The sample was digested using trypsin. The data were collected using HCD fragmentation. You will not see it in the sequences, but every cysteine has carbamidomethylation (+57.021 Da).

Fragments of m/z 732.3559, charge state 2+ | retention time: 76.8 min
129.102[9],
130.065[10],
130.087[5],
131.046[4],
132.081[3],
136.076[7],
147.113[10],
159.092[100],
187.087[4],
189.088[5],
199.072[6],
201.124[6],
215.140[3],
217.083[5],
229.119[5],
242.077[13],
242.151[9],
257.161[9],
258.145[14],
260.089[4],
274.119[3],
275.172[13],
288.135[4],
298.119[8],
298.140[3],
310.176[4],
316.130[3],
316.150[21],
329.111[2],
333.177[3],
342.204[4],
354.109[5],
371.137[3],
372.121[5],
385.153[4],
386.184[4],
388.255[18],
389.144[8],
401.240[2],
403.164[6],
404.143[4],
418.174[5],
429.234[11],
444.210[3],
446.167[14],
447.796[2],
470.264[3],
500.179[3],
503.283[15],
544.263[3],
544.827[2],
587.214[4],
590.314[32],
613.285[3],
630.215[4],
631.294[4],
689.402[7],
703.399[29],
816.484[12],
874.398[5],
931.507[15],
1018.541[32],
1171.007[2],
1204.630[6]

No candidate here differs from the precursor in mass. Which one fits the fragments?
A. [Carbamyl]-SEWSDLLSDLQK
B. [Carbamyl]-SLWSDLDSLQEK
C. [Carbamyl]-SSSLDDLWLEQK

Answer: A
Matches (b and y ions) = 14 for A, 2 for B and 3 for C.

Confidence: 0.99
Interpreted peaks: y1 (147.113), y2 (275.172), y3 (388.255), y4 (503.283), y5 (590.314), y6 (703.399), y7 (816.484), y8 (931.507), y9 (1018.541), y10 (1204.630), b1 (131.046), b2 (260.089), b3 (446.167), b7 (874.398), y1-18 (129.102), y1-17 (130.087), y2-18 (257.161), y2-17 (258.145), b2-18 (242.077), b5-18 (630.215), a3 (418.174), int LS (201.124), int DL (229.119), int LQ (242.151), int WS (274.119), int EW-28 (288.135), int EW-18 (298.119), int SDL-18 (298.140), int EW (316.130), int SDL (316.150), int DLL (342.204), int WSD-18 (371.137), int EWS-18 (385.153), int WSD (389.144), int EWS (403.164), int SDLL (429.234), int SDLQ (444.210), imm(W) (159.092)